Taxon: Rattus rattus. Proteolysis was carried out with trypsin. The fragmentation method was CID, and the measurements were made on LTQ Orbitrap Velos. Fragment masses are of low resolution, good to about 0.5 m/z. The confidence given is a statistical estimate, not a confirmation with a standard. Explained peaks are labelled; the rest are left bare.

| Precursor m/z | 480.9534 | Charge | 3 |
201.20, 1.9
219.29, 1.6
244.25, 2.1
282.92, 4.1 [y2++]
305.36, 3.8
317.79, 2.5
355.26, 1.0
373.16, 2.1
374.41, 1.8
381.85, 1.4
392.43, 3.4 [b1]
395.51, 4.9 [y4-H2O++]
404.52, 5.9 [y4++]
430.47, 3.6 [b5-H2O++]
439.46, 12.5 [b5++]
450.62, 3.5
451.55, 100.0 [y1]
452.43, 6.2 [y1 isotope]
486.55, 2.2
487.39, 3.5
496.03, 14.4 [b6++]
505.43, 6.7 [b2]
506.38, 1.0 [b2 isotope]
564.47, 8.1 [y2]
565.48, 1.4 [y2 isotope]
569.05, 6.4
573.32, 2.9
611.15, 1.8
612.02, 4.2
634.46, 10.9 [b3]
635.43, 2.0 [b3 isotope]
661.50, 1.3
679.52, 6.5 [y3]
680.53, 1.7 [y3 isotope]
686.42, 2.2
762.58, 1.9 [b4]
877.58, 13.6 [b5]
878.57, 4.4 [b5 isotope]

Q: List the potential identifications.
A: (itraq8)-SLEQDLK(itraq8)
Assignment confidence: high
Alternatives: n/a

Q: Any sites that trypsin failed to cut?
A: No.

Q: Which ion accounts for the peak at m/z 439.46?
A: It is b5++ at m/z 439.46: the first 5 residues (SLEQD), charge 2+.

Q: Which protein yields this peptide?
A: Microtubule crosslinking factor 1 (Mtcl1, A0A8I6AVZ7, Rattus norvegicus), residues 412 to 418; the same sequence is also encoded elsewhere (other genes: 1).